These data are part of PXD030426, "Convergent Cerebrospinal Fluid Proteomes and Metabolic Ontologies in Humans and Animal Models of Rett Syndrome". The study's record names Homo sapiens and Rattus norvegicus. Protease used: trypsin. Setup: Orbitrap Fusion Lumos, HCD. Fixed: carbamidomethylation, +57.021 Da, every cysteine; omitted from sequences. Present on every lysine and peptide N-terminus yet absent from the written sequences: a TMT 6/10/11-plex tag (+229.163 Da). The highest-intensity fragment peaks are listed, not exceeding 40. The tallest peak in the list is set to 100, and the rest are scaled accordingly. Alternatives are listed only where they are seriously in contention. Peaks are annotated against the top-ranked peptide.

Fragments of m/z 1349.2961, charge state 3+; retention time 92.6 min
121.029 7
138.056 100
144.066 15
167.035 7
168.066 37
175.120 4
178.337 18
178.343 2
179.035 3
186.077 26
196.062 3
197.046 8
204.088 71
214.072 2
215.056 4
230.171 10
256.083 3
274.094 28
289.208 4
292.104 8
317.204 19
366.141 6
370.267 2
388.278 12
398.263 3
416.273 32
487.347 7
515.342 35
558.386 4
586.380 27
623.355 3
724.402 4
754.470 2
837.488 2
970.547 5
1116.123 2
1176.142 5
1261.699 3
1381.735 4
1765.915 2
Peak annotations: no assignments
ID: unidentified
Neutral mass: 4044.866 Da